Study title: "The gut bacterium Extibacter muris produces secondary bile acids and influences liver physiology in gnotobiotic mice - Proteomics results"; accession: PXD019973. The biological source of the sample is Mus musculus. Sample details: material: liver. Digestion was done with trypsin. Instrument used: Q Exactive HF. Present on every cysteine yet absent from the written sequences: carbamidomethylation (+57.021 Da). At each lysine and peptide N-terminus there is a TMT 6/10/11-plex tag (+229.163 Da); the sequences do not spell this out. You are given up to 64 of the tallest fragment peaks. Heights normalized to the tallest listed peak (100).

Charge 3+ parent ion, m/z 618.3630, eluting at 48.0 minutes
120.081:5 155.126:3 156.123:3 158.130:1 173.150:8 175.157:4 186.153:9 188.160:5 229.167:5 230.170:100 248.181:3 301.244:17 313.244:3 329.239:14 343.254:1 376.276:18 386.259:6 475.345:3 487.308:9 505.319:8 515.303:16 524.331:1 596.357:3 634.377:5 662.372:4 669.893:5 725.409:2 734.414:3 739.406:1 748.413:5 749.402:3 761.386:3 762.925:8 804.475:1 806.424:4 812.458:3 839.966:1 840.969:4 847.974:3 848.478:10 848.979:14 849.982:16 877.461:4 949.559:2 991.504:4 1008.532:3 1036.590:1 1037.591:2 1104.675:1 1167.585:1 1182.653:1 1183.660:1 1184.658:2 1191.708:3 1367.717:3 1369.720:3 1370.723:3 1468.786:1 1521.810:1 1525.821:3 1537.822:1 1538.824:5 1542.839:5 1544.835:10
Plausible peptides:
1. VGEFSGANKEK 0.99
PTMs: only the fixed ones; Formula: C74[13C]12H140N17[15N]3O24; Theoretical neutral mass: 1852.0663 Da; Precursor mass error: +0.5 ppm; Bond coverage: 10 of 10
Fragment matches:
230.170 cleaved tag
376.276 y1
301.244 a1
515.303 b3
329.239 b1
487.308 a3
762.925 y10 2+
505.319 y2
386.259 b2
669.893 y8 2+
634.377 a4
120.081 F immonium
806.424 b6
991.504 b8
662.372 b4
877.461 b7
596.357 y7 2+
749.402 b5
734.414 y9 2+
1191.708 y7
725.409 y9-H2O 2+
524.331 y5 2+
1104.675 y6
739.406 b10 2+